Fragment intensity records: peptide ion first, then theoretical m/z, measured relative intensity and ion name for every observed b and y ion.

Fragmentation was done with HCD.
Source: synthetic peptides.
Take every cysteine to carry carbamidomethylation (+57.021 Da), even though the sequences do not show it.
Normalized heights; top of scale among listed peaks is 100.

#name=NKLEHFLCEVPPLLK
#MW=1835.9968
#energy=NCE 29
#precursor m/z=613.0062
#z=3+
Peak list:
• m/z 1270.625, Int. 11 b10
• m/z 1215.681, Int. 5 y10
• m/z 1171.556, Int. 5 b9
• m/z 1068.612, Int. 13 y9
• m/z 955.528, Int. 32 y8
• m/z 882.483, Int. 5 b7
• m/z 797.937, Int. 32 y13²⁺
• m/z 795.497, Int. 15 y7
• m/z 789.411, Int. 6 b13²⁺
• m/z 769.399, Int. 14 b6
• m/z 741.395, Int. 11 y12²⁺
• m/z 732.869, Int. 4 b12²⁺
• m/z 684.342, Int. 8 b11²⁺
• m/z 676.873, Int. 12 y11²⁺
• m/z 666.455, Int. 16 y6
• m/z 635.816, Int. 27 b10²⁺
• m/z 622.331, Int. 24 b5
• m/z 608.344, Int. 5 y10²⁺
• m/z 586.282, Int. 24 b9²⁺
• m/z 567.386, Int. 100 y5
• m/z 521.761, Int. 6 b8²⁺
• m/z 485.272, Int. 4 b4
• m/z 478.268, Int. 11 y8²⁺
• m/z 470.334, Int. 8 y4
• m/z 441.745, Int. 12 b7²⁺
• m/z 385.203, Int. 15 b6²⁺
• m/z 356.229, Int. 5 b3
• m/z 311.669, Int. 8 b5²⁺
• m/z 284.197, Int. 9 y5²⁺
• m/z 260.197, Int. 13 y2
• m/z 243.145, Int. 8 b2
• m/z 147.113, Int. 33 y1

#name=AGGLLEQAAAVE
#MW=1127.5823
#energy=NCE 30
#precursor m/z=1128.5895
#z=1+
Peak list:
• m/z 981.536, Int. 10 b11
• m/z 882.468, Int. 66 b10
• m/z 811.431, Int. 100 b9
• m/z 740.394, Int. 86 b8
• m/z 669.357, Int. 48 b7
• m/z 541.298, Int. 65 b6
• m/z 412.255, Int. 55 b5
• m/z 299.171, Int. 62 b4
• m/z 247.129, Int. 10 y2

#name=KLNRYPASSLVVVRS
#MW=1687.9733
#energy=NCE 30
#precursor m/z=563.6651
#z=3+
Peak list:
• m/z 1177.658, Int. 2 y11
• m/z 1130.632, Int. 6 b10
• m/z 1017.548, Int. 8 b9
• m/z 1014.594, Int. 5 y10
• m/z 930.516, Int. 4 b8
• m/z 917.541, Int. 7 y9
• m/z 846.504, Int. 31 y8
• m/z 843.484, Int. 7 b7
• m/z 780.946, Int. 81 y14²⁺
• m/z 772.446, Int. 3 b6
• m/z 759.472, Int. 23 y7
• m/z 724.404, Int. 59 y13²⁺
• m/z 714.422, Int. 2 b13²⁺
• m/z 675.394, Int. 4 b5
• m/z 672.440, Int. 24 y6
• m/z 667.383, Int. 4 y12²⁺
• m/z 664.888, Int. 4 b12²⁺
• m/z 615.354, Int. 18 b11²⁺
• m/z 565.819, Int. 37 b10²⁺
• m/z 559.356, Int. 100 y5
• m/z 512.330, Int. 3 b4
• m/z 509.277, Int. 27 b9²⁺
• m/z 507.801, Int. 3 y10²⁺
• m/z 465.761, Int. 15 b8²⁺
• m/z 460.288, Int. 69 y4
• m/z 422.245, Int. 24 b7²⁺
• m/z 386.727, Int. 5 b6²⁺
• m/z 380.240, Int. 1 y7²⁺
• m/z 361.219, Int. 20 y3
• m/z 338.200, Int. 5 b5²⁺
• m/z 336.724, Int. 3 y6²⁺
• m/z 280.182, Int. 4 y5²⁺
• m/z 262.151, Int. 4 y2
• m/z 242.186, Int. 3 b2
• m/z 230.648, Int. 2 y4²⁺
• m/z 106.050, Int. 1 y1

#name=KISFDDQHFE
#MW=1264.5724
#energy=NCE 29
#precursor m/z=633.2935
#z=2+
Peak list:
• m/z 1137.485, Int. 29 y9
• m/z 1024.401, Int. 100 y8
• m/z 971.458, Int. 25 b8
• m/z 937.369, Int. 13 y7
• m/z 834.399, Int. 25 b7
• m/z 790.300, Int. 16 y6
• m/z 706.341, Int. 20 b6
• m/z 675.273, Int. 13 y5
• m/z 591.314, Int. 7 b5
• m/z 560.246, Int. 25 y4
• m/z 559.767, Int. 24 b9²⁺
• m/z 486.233, Int. 73 b8²⁺
• m/z 476.287, Int. 4 b4
• m/z 432.188, Int. 42 y3
• m/z 329.218, Int. 7 b3
• m/z 295.129, Int. 45 y2
• m/z 242.186, Int. 27 b2
• m/z 148.060, Int. 24 y1

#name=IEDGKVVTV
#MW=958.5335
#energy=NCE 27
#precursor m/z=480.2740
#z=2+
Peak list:
• m/z 846.457, Int. 56 y8
• m/z 842.462, Int. 18 b8
• m/z 741.414, Int. 24 b7
• m/z 717.414, Int. 100 y7
• m/z 642.346, Int. 10 b6
• m/z 602.387, Int. 13 y6
• m/z 545.366, Int. 2 y5
• m/z 543.277, Int. 4 b5
• m/z 421.735, Int. 4 b8²⁺
• m/z 417.271, Int. 1 y4
• m/z 371.211, Int. 1 b7²⁺
• m/z 358.161, Int. 5 b3
• m/z 243.134, Int. 60 b2
• m/z 219.134, Int. 31 y2
• m/z 118.086, Int. 15 y1

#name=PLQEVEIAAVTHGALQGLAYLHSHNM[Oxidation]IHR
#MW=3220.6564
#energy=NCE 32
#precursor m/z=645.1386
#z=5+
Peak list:
• m/z 1207.119, Int. 2 y22²⁺
• m/z 1160.574, Int. 4 y9
• m/z 1047.490, Int. 5 y8
• m/z 967.494, Int. 7 y17²⁺
• m/z 951.515, Int. 5 b9
• m/z 938.984, Int. 3 y16²⁺
• m/z 918.813, Int. 2 y25³⁺
• m/z 880.477, Int. 4 b8
• m/z 857.960, Int. 10 b17²⁺
• m/z 846.923, Int. 3 y14²⁺
• m/z 842.776, Int. 7 y23³⁺
• m/z 823.399, Int. 4 y6
• m/z 809.440, Int. 9 b7
• m/z 805.082, Int. 16 y22³⁺
• m/z 782.894, Int. 20 y13²⁺
• m/z 781.403, Int. 16 y21³⁺
• m/z 771.418, Int. 3 b22³⁺
• m/z 765.420, Int. 8 b15²⁺
• m/z 754.383, Int. 5 y12²⁺
• m/z 724.701, Int. 6 y19³⁺
• m/z 708.878, Int. 17 b14²⁺
• m/z 697.841, Int. 35 y11²⁺
• m/z 696.356, Int. 24 b6
• m/z 691.018, Int. 9 y18³⁺
• m/z 686.340, Int. 3 y5
• m/z 673.359, Int. 3 b13²⁺
• m/z 662.322, Int. 18 y10²⁺
• m/z 645.332, Int. 100 y17³⁺
• m/z 644.848, Int. 29 b12²⁺
• m/z 626.325, Int. 4 y16³⁺
• m/z 580.791, Int. 11 y9²⁺
• m/z 572.297, Int. 4 y4
• m/z 567.314, Int. 15 b5
• m/z 524.249, Int. 15 y8²⁺
• m/z 468.245, Int. 19 b4
• m/z 465.563, Int. 5 y11³⁺
• m/z 455.719, Int. 3 y7²⁺
• m/z 412.203, Int. 2 y6²⁺
• m/z 349.835, Int. 2 y8³⁺
• m/z 339.203, Int. 15 b3
• m/z 312.178, Int. 3 y2
• m/z 211.144, Int. 20 b2
• m/z 175.119, Int. 12 y1

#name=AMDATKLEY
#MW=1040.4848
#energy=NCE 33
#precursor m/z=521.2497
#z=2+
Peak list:
• m/z 970.455, Int. 5 y8
• m/z 860.418, Int. 13 b8
• m/z 839.415, Int. 100 y7
• m/z 724.388, Int. 37 y6
• m/z 653.350, Int. 40 y5
• m/z 618.292, Int. 4 b6
• m/z 552.303, Int. 38 y4
• m/z 490.197, Int. 5 b5
• m/z 485.731, Int. 5 y8²⁺
• m/z 424.208, Int. 5 y3
• m/z 389.149, Int. 6 b4
• m/z 318.112, Int. 59 b3
• m/z 311.124, Int. 6 y2
• m/z 203.085, Int. 65 b2
• m/z 182.081, Int. 67 y1

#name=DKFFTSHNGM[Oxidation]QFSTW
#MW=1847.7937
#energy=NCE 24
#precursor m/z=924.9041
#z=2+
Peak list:
• m/z 1543.663, Int. 4 b13
• m/z 1458.611, Int. 8 y12
• m/z 1456.631, Int. 9 b12
• m/z 1311.542, Int. 13 y11
• m/z 1309.563, Int. 15 b11
• m/z 1210.495, Int. 14 y10
• m/z 1181.504, Int. 15 b10
• m/z 1123.463, Int. 8 y9
• m/z 1034.469, Int. 4 b9
• m/z 986.404, Int. 10 y8
• m/z 977.448, Int. 18 b8
• m/z 872.361, Int. 7 y7
• m/z 867.391, Int. 18 y14²⁺
• m/z 863.405, Int. 21 b7
• m/z 822.859, Int. 100 b14²⁺
• m/z 815.339, Int. 4 y6
• m/z 772.335, Int. 85 b13²⁺
• m/z 728.819, Int. 96 b12²⁺
• m/z 726.346, Int. 9 b6
• m/z 668.304, Int. 10 y5
• m/z 655.285, Int. 32 b11²⁺
• m/z 639.314, Int. 13 b5
• m/z 591.256, Int. 4 b10²⁺
• m/z 540.245, Int. 18 y4
• m/z 538.266, Int. 21 b4
• m/z 393.177, Int. 16 y3
• m/z 391.198, Int. 24 b3
• m/z 306.145, Int. 62 y2
• m/z 244.129, Int. 22 b2
• m/z 205.097, Int. 33 y1

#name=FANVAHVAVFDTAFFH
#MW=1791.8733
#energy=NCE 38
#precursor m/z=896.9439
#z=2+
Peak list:
• m/z 1343.674, Int. 3 b13
• m/z 1290.627, Int. 1 y11
• m/z 1272.637, Int. 2 b12
• m/z 1171.589, Int. 4 b11
• m/z 1153.568, Int. 3 y10
• m/z 1056.562, Int. 3 b10
• m/z 1054.499, Int. 5 y9
• m/z 983.462, Int. 2 y8
• m/z 909.494, Int. 12 b9
• m/z 884.394, Int. 3 y7
• m/z 823.410, Int. 4 y15²⁺
• m/z 810.426, Int. 16 b8
• m/z 739.389, Int. 18 b7
• m/z 737.325, Int. 2 y6
• m/z 640.320, Int. 23 b6
• m/z 622.298, Int. 6 y5
• m/z 521.251, Int. 5 y4
• m/z 503.261, Int. 8 b5
• m/z 450.214, Int. 10 y3
• m/z 432.224, Int. 8 b4
• m/z 333.156, Int. 30 b3
• m/z 303.145, Int. 30 y2
• m/z 219.113, Int. 18 b2
• m/z 156.077, Int. 100 y1

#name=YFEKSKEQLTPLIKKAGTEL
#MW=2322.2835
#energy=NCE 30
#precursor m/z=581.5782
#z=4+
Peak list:
• m/z 1254.636, Int. 6 b10
• m/z 1069.662, Int. 27 y10
• m/z 942.562, Int. 4 y17²⁺
• m/z 878.514, Int. 12 y16²⁺
• m/z 859.525, Int. 19 y8
• m/z 789.432, Int. 8 b13²⁺
• m/z 783.404, Int. 6 b6
• m/z 770.951, Int. 8 y14²⁺
• m/z 746.441, Int. 44 y7
• m/z 732.890, Int. 31 b12²⁺
• m/z 731.404, Int. 29 b19³⁺
• m/z 720.747, Int. 73 y19³⁺
• m/z 706.430, Int. 10 y13²⁺
• m/z 688.389, Int. 8 b18³⁺
• m/z 676.348, Int. 17 b11²⁺
• m/z 671.725, Int. 98 y18³⁺
• m/z 642.400, Int. 12 y12²⁺
• m/z 628.710, Int. 35 y17³⁺
• m/z 627.822, Int. 42 b10²⁺
• m/z 618.346, Int. 29 y6
• m/z 586.012, Int. 15 y16³⁺
• m/z 585.858, Int. 19 y11²⁺
• m/z 557.001, Int. 4 y15³⁺
• m/z 535.334, Int. 54 y10²⁺
• m/z 490.251, Int. 4 y5
• m/z 456.727, Int. 8 b7²⁺
• m/z 451.235, Int. 8 b11³⁺
• m/z 440.182, Int. 8 b3
• m/z 430.266, Int. 10 y8²⁺
• m/z 419.214, Int. 6 y4
• m/z 418.884, Int. 6 b10³⁺
• m/z 373.724, Int. 10 y7²⁺
• m/z 311.139, Int. 58 b2
• m/z 132.102, Int. 100 y1

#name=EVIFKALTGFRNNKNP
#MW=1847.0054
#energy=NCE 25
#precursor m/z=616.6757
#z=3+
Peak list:
• m/z 866.978, Int. 58 b15²⁺
• m/z 810.454, Int. 100 y14²⁺
• m/z 809.957, Int. 80 b14²⁺
• m/z 753.912, Int. 26 y13²⁺
• m/z 745.909, Int. 7 b13²⁺
• m/z 688.403, Int. 4 b6
• m/z 680.378, Int. 18 y12²⁺
• m/z 580.812, Int. 3 y10²⁺
• m/z 524.270, Int. 4 y9²⁺
• m/z 489.271, Int. 3 b4
• m/z 342.202, Int. 12 b3
• m/z 230.114, Int. 19 y2
• m/z 229.118, Int. 23 b2
• m/z 116.071, Int. 56 y1

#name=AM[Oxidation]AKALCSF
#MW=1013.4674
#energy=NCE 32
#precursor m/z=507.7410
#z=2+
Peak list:
• m/z 849.396, Int. 15 b8
• m/z 796.402, Int. 45 y7
• m/z 762.364, Int. 22 b7
• m/z 725.365, Int. 12 y6
• m/z 602.333, Int. 34 b6
• m/z 597.270, Int. 2 y5
• m/z 526.233, Int. 2 y4
• m/z 489.249, Int. 18 b5
• m/z 418.212, Int. 8 b4
• m/z 413.149, Int. 15 y3
• m/z 381.685, Int. 7 b7²⁺
• m/z 301.670, Int. 3 b6²⁺
• m/z 290.117, Int. 16 b3
• m/z 253.118, Int. 75 y2
• m/z 219.080, Int. 29 b2
• m/z 166.086, Int. 100 y1

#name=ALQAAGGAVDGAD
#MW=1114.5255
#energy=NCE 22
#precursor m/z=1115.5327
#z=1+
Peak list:
• m/z 982.495, Int. 29 b12
• m/z 931.412, Int. 12 y11
• m/z 911.458, Int. 16 b11
• m/z 854.437, Int. 9 b10
• m/z 803.353, Int. 16 y10
• m/z 739.410, Int. 100 b9
• m/z 732.316, Int. 21 y9
• m/z 661.279, Int. 34 y8
• m/z 640.341, Int. 72 b8
• m/z 604.257, Int. 12 y7
• m/z 569.304, Int. 13 b7
• m/z 547.236, Int. 6 y6
• m/z 512.283, Int. 9 b6
• m/z 476.199, Int. 13 y5
• m/z 455.261, Int. 12 b5
• m/z 384.224, Int. 4 b4
• m/z 377.130, Int. 8 y4
• m/z 313.187, Int. 3 b3